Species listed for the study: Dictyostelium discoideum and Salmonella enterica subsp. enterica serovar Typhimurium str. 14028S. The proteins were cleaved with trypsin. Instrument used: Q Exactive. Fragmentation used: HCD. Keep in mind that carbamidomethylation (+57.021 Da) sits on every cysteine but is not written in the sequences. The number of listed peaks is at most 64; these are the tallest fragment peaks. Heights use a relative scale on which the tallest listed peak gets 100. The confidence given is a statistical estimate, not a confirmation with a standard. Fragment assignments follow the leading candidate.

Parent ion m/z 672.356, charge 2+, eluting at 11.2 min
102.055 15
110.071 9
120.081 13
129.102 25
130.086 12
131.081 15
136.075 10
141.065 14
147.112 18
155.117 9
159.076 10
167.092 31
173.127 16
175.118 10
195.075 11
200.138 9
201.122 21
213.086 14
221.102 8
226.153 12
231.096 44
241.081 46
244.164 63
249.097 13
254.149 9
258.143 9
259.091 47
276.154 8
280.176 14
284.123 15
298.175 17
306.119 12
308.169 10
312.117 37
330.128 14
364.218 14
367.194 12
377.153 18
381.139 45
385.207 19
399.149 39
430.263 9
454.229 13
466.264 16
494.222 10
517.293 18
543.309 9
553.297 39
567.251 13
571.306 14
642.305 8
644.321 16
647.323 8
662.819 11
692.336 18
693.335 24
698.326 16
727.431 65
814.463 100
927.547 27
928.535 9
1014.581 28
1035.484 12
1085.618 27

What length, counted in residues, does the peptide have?
Peptide length = 13 residues.

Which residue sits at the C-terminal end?
Lysine [K].

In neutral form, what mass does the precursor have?
The neutral mass is 1342.697 Da, from (m/z − 1.00728) × 2.

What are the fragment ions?
102.055 (a1); 129.102 (y1-H2O); 130.086 (y1-NH3); 131.081 (internal AS-CO); 141.065 (internal AS-H2O); 147.112 (y1); 159.076 (internal AS); 173.127 (internal SI-CO); 201.122 (internal SI); 226.153 (y2-H2O); 231.096 (a2); 241.081 (b2-H2O); 244.164 (y2); 259.091 (b2); 298.175 (internal ISP); 312.117 (b3-H2O); 330.128 (b3); 364.218 (y7^2); 385.207 (internal SISP); 399.149 (b4-H2O); 430.263 (y4); 517.293 (y5); 543.309 (y11^2); 727.431 (y7); 814.463 (y8); 927.547 (y9); 1014.581 (y10); 1085.618 (y11)

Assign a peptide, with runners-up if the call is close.
1. EEASISPISSVPK (0.99)

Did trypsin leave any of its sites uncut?
Count: 0.

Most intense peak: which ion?
The peak at m/z 814.463 belongs to y8, i.e. the last 8 residues (SPISSVPK), charge 1+.